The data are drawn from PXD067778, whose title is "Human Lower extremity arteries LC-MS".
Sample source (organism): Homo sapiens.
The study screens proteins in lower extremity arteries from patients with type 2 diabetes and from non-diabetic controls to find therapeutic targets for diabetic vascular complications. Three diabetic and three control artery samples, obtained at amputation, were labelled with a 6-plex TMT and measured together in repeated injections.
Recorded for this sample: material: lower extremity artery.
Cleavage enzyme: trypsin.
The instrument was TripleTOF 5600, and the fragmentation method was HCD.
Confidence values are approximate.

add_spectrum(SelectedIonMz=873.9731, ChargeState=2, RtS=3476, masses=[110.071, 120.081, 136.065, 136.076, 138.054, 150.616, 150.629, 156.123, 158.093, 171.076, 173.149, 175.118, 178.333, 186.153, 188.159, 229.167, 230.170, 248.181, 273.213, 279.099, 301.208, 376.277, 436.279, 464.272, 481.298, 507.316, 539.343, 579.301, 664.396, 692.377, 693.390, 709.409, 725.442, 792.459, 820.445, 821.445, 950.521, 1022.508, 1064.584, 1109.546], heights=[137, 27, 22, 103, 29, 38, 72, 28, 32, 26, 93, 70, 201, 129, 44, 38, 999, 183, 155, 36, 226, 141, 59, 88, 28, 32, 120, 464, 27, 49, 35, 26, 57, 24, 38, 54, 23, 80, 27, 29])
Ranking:
1. [TMT6plex]-AYDLQSDSVYK[TMT6plex] (99%)
Modifications: a TMT 6/10/11-plex tag on the N-terminus and a TMT 6/10/11-plex tag on K11 | Formula: C73[13C]8H125N15[15N]2O25 | Monoisotopic mass: 1745.9242 Da | Precursor mass error: +4.3 ppm | Explained intensity: 64% | From protein: Nebulin (NEB, P20929) | Organism: Homo sapiens | Precursor neutral mass: 1745.932 Da
Matched peaks: 136.076 = immonium Y; 230.170 = cleaved tag; 273.213 = a1; 301.208 = b1; 376.277 = y1; 436.279 = a2; 464.272 = b2; 539.343 = y2; 579.301 = b3; 692.377 = b4; 725.442 = y4; 820.445 = b5; 1022.508 = b7; 1109.546 = b8